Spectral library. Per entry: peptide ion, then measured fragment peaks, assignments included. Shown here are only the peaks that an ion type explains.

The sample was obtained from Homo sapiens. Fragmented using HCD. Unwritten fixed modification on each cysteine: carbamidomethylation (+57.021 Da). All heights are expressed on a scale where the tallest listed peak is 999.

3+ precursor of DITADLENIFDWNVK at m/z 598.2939
129.102 118 y1-H2O
145.097 57 internal-TA-CO
147.112 58 y1
159.091 64 imm(W)
173.092 55 internal-TA
201.123 999 a2
229.118 191 b2
243.134 26 internal-LE
246.180 45 y2
288.118 203 internal-TAD
301.130 44 internal-WN
302.111 30 internal-DW
312.154 45 b3-H2O
330.163 28 b3
360.225 52 y3
401.202 50 b4
416.155 55 internal-DWN
546.303 223 y4
563.225 53 internal-FDWN
611.298 43 b6-H2O
629.312 52 b6
661.328 258 y5
740.337 44 b7-H2O
808.398 719 y6
921.487 50 y7
1035.520 108 y8
1164.556 49 y9
Probability correct: 0.99

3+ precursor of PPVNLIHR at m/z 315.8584
110.072 200 imm(H)
112.087 22 imm(R-NH3)
156.593 101 y2++
157.108 69 y1-H2O
158.092 63 y1-NH3
169.133 636 internal-PV-CO
175.119 701 y1
195.114 15 b2
197.128 207 internal-PV
200.140 61 internal-NL-CO
213.135 16 y3++
214.118 50 internal-VN
228.134 23 internal-NL
251.150 61 internal-IH
294.169 190 y2-H2O
295.149 71 y2-NH3
311.171 236 internal-PVN
312.177 999 y2
341.217 16 internal-NLI
380.229 52 a4
391.197 188 b4-NH3
408.224 811 b4
424.255 84 internal-PVNL
425.261 416 y3
493.312 570 a5
521.307 306 b5
538.346 190 y4
635.362 134 y5-NH3
652.388 727 y5
734.429 23 y6-NH3
751.454 224 y6
Probability correct: 0.99

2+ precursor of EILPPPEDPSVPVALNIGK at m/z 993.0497
129.102 81 y1-H2O
130.087 31 y1-NH3
147.113 58 y1
183.150 39 internal-LP-CO
195.113 43 internal-PP
204.135 90 y2
211.145 39 internal-LP
215.139 126 a2
227.103 31 internal-PE
243.134 142 b2
317.219 41 y3
338.207 51 b3-H2O
342.130 41 internal-PED
356.219 32 b3
421.209 45 internal-PPPE
431.262 69 y4
439.183 65 internal-PPED
495.294 39 internal-PVALN
536.235 303 internal-PPPED
615.382 47 y6
718.395 71 y14++
766.919 430 y15++
811.504 196 y8
815.446 999 y16++
871.993 39 y17++
1094.658 321 y11
1435.780 116 y14
1532.834 151 y15
1629.890 83 y16
Probability correct: 0.99

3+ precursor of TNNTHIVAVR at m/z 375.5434
86.097 999 imm(L/I)
87.056 130 imm(N)
110.071 718 imm(H)
112.087 43 imm(R-NH3)
158.092 111 y1-NH3
175.119 679 y1
188.103 82 a2
198.088 110 b2-H2O
199.072 111 b2-NH3
216.097 140 b2
229.094 100 internal-NN
239.114 99 internal-TH
251.150 39 internal-HI
257.161 42 y2-NH3
274.187 87 y2
345.223 406 y3
347.720 242 y6++
398.246 39 y7++
444.291 807 y4
446.755 71 y8-NH3++
455.268 94 y8++
503.773 216 y9-NH3++
512.286 194 y9++
557.376 564 y5
694.433 173 y6
Probability correct: 0.99

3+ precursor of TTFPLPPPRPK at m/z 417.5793
120.081 562 imm(F)
129.102 86 y1-H2O
130.086 357 y1-NH3
147.113 32 y1
175.107 201 a2
183.149 318 internal-PL-CO
185.092 189 b2-H2O
195.113 63 internal-PP
203.102 133 b2
211.144 144 internal-PL
217.134 173 internal-FP-CO
226.155 43 y2-H2O
244.166 95 y2
245.128 219 internal-FP
254.161 112 internal-PR
297.690 366 y5++
332.160 147 b3-H2O
346.216 774 y6++
351.214 92 internal-PPR
358.213 57 internal-FPL
400.269 37 y3
429.213 59 b4-H2O
447.224 67 b4
448.269 60 internal-PPPR
480.292 45 y4-NH3
497.319 589 y4
542.300 58 b5-H2O
560.309 47 b5
577.349 33 y5-NH3
594.372 835 y5
674.400 26 y6-NH3
691.425 999 y6
804.510 111 y7
Probability correct: 0.99